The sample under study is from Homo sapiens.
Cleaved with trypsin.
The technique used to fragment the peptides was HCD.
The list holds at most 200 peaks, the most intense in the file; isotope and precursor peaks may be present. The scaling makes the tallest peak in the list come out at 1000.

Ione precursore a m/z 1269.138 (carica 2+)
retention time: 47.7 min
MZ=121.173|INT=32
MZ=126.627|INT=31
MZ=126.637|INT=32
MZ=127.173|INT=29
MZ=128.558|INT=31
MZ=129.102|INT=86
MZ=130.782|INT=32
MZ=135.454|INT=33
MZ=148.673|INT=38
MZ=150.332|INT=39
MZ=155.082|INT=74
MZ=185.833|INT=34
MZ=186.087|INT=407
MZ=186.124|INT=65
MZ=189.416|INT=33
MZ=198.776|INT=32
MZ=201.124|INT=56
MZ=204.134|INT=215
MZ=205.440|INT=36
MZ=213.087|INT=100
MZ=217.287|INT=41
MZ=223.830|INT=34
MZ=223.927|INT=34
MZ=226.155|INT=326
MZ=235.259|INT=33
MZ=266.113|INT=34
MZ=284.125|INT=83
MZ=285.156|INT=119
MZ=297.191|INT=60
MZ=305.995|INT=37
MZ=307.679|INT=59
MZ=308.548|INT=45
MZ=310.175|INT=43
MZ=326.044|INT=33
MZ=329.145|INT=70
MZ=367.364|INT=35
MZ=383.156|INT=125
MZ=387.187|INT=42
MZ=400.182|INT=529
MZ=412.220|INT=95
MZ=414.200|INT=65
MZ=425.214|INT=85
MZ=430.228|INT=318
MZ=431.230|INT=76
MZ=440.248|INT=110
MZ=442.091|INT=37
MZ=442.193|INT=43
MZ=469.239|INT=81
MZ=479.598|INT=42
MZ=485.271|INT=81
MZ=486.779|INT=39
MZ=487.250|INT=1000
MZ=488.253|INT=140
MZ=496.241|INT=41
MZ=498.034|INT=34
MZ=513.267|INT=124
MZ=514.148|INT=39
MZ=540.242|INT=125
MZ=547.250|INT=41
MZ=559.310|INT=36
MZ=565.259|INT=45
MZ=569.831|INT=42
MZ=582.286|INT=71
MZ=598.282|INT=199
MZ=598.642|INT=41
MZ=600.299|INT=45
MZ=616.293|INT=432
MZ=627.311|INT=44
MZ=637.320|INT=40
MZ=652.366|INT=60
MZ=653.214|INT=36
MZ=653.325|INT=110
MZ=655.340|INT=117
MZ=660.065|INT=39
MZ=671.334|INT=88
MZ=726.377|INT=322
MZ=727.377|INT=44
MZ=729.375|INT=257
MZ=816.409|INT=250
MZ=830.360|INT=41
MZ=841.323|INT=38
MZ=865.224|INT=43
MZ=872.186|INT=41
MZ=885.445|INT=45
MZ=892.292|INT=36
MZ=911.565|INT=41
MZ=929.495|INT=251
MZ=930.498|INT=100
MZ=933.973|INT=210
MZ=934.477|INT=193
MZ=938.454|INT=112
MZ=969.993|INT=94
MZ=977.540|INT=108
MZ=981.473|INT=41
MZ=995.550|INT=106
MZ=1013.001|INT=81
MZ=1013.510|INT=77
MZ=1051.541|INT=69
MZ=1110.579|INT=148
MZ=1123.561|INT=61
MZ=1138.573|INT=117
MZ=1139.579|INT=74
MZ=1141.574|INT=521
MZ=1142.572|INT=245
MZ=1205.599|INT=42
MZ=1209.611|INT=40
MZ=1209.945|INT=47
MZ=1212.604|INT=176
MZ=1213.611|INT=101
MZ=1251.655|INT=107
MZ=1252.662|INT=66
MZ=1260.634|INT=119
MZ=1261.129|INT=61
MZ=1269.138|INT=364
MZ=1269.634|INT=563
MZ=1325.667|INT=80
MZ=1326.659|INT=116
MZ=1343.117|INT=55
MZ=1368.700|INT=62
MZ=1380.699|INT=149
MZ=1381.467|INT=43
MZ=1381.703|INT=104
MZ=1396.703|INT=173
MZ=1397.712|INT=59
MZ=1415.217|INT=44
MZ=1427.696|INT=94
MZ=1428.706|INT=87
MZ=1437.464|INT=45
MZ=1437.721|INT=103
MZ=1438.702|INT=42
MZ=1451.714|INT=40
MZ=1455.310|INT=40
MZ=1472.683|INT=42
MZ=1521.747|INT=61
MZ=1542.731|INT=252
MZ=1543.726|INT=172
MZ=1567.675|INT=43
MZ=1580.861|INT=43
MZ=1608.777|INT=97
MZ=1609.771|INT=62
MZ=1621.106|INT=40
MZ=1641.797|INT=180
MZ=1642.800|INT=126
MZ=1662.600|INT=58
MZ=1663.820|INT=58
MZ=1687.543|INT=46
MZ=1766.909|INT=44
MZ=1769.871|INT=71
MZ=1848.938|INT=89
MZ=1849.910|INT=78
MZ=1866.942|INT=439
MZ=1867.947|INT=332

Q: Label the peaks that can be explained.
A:
mz,ion
129.10,y1-H2O
155.08,GP internal
186.09,b2
186.12,y2-H2O
201.12,IS internal
204.13,y2
213.09,PD internal
226.16,PK internal
284.13,APD internal
285.16,b3
297.19,APK internal
329.15,NVD internal
383.16,b4-NH3
387.19,DISA internal
400.18,b4
412.22,y4-H2O
430.23,y4
431.23,y4 iso1
440.25,PKVD internal
469.24,y5-H2O
485.27,a5
487.25,y5
488.25,y5 iso1
496.24,b5-NH3
513.27,b5
582.29,b6-H2O
598.28,y6-H2O
600.30,b6
616.29,y6
653.33,b7-H2O
655.34,PKVDTN internal
671.33,b7
729.38,y7
816.41,y8
885.45,y17++
929.50,y9
930.50,y9 iso1
933.97,y18++
934.48,y18++ iso1
977.54,b10-H2O
995.55,b10
1013.00,y20++
1013.51,y20++ iso1
1110.58,b11
1123.56,y11-H2O
1141.57,y11
1142.57,y11 iso1
1212.60,y12
1213.61,y12 iso1
1260.63,parent-NH3++
1261.13,parent-NH3++ iso1
1269.14,parent++
1269.63,parent++ iso1
1325.67,b13
1326.66,y13
1396.70,b14
1397.71,b14 iso1
1427.70,y14
1428.71,y14 iso1
1542.73,y15
1543.73,y15 iso1
1608.78,b16
1609.77,b16 iso1
1641.80,y16
1642.80,y16 iso1
1769.87,y17
1848.94,y18-H2O
1849.91,y18-NH3
1866.94,y18
1867.95,y18 iso1

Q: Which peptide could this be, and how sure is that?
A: ANVDISAPKVDTNAPDLSLEGPEGK, 99%

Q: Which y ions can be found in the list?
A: y2, y4, y5, y6, y7, y8, y9, y11, y12, y13, y14, y15, y16, y17, y18 and y20.

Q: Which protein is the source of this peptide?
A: Neuroblast differentiation-associated protein AHNAK (AHNAK, Q09666), residues 1025 to 1049.

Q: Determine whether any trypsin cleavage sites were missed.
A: 1, after K9.

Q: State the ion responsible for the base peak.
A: Ion: y5. m/z: 487.250. Corresponds to the last 5 residues (GPEGK), charge 1+.